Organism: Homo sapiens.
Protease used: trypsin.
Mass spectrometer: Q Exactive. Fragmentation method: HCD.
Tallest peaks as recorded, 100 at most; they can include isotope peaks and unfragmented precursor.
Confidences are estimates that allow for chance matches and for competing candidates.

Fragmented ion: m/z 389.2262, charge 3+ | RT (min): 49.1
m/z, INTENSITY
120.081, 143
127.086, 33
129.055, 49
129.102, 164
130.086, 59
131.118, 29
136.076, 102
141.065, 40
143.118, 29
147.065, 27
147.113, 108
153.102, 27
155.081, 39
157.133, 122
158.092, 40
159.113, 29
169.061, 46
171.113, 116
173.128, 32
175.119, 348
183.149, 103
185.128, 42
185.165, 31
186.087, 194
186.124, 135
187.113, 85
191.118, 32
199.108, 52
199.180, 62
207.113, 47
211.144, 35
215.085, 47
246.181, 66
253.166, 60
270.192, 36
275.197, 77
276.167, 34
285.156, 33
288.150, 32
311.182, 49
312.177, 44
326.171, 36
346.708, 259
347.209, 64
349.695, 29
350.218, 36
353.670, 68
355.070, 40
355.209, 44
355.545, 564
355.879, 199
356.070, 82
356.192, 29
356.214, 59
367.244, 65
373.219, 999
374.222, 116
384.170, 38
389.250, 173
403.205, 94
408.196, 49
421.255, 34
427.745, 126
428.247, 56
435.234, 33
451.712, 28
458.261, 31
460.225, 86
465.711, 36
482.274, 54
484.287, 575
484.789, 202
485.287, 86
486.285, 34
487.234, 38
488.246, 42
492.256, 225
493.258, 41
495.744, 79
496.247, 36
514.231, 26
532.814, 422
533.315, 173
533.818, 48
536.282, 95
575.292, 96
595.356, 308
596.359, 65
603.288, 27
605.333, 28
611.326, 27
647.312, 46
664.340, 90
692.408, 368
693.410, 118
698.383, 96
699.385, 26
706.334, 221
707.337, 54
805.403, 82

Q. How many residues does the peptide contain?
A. A total of 10 residues.

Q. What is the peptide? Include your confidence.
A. TPLRPLDPTR 0.99

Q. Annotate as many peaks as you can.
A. [(158.09, "y1-NH3"), (171.11, "a2"), (175.12, "y1"), (187.11, "y3^2+"), (199.11, "b2"), (276.17, "y2"), (326.17, "int. PLD"), (349.70, "y6^2+"), (355.21, "y3-H2O"), (355.55, "y9^3+"), (355.88, "y9^3+ 13C"), (356.19, "y3-NH3"), (356.21, "y9^3+ 13C2"), (367.24, "int. PLR"), (373.22, "y3"), (374.22, "y3 13C"), (427.75, "y7^2+"), (428.25, "y7^2+ 13C"), (482.27, "int. RPLD"), (484.29, "y8^2+"), (484.79, "y8^2+ 13C"), (485.29, "y8^2+ 13C2"), (488.25, "y4"), (532.81, "y9^2+"), (533.32, "y9^2+ 13C"), (533.82, "y9^2+ 13C2"), (692.41, "int. PLRPLD"), (693.41, "int. PLRPLD 13C"), (698.38, "y6"), (699.39, "y6 13C")]